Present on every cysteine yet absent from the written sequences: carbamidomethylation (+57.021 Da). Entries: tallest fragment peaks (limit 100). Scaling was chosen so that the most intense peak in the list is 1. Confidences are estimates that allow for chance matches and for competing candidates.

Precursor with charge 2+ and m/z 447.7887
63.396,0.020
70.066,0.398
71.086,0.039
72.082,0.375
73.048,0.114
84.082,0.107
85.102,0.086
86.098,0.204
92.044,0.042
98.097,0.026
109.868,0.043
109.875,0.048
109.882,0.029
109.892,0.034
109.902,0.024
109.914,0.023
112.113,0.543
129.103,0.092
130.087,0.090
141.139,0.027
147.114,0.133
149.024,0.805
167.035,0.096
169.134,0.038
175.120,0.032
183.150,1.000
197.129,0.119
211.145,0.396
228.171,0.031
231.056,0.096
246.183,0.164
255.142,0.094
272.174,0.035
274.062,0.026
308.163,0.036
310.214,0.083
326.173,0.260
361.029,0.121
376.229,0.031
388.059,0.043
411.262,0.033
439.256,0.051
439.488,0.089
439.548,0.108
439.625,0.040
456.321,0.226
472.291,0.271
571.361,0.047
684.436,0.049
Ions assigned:
mz,ion
70.066,imm(P)
72.082,imm(V)
84.082,imm(K-NH3)
86.098,imm(L/I)
129.103,y1-H2O
130.087,y1-NH3
147.114,y1
183.150,a2
211.145,b2
228.171,y2-H2O
246.183,y2
308.163,b3-H2O
310.214,int. PLV
326.173,b3
411.262,a4
439.256,b4
456.321,y4
684.436,y6
Top hit: [Delta:H(2)C(2)]-ALDIPLVK
Estimated confidence: 85%
PTMs: an acetaldehyde adduct on the N-terminus | Theoretical neutral mass: 893.5586 Da | Bonds covered: 5 of 7 | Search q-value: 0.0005 | Stretches of unproven order: A1-L2, P5-L6

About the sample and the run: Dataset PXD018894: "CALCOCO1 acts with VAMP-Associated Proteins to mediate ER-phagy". This one is from Homo sapiens. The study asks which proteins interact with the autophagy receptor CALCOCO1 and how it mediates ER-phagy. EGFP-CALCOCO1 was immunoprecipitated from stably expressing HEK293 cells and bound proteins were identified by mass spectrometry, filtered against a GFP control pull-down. Sample conditions: strain: Flp-In T-REx HEK293; material: cell lysate; genotype: stable expression of EGFP-CALCOCO1; treatment: bait: EGFP-CALCOCO1; extract: GFP immunoprecipitate. The proteins had been digested by trypsin. Note that the data were acquired on Q Exactive with HCD fragmentation.